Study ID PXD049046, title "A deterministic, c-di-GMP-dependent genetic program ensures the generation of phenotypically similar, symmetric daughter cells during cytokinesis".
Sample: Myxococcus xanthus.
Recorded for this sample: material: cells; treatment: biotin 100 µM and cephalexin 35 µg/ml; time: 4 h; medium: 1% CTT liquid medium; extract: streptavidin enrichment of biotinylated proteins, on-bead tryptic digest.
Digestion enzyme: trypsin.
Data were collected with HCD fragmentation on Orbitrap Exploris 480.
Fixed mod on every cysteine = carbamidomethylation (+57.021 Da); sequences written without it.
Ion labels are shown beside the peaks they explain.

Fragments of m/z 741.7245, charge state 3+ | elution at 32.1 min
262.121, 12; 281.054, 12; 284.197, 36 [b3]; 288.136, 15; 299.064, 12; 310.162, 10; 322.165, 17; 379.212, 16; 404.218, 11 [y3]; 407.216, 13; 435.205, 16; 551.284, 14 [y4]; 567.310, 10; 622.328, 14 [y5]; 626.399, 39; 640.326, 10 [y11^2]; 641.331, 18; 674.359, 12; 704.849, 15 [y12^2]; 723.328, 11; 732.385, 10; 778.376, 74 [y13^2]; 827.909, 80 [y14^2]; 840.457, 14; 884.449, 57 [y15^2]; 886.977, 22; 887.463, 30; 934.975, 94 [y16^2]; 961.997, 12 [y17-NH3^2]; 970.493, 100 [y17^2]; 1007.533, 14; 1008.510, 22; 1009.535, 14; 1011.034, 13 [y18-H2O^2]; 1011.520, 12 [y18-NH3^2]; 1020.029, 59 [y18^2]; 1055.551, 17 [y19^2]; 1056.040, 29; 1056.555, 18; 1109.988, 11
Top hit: LAVATLVFEGSREEVAFQEK
Certainty: almost certain, 99%
Alternatives: none close
Cleavages seen: 12 of 19 | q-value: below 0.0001 | Precursor neutral mass: 2222.152 Da | Order not shown by the fragments: G10-V15, Q18-K20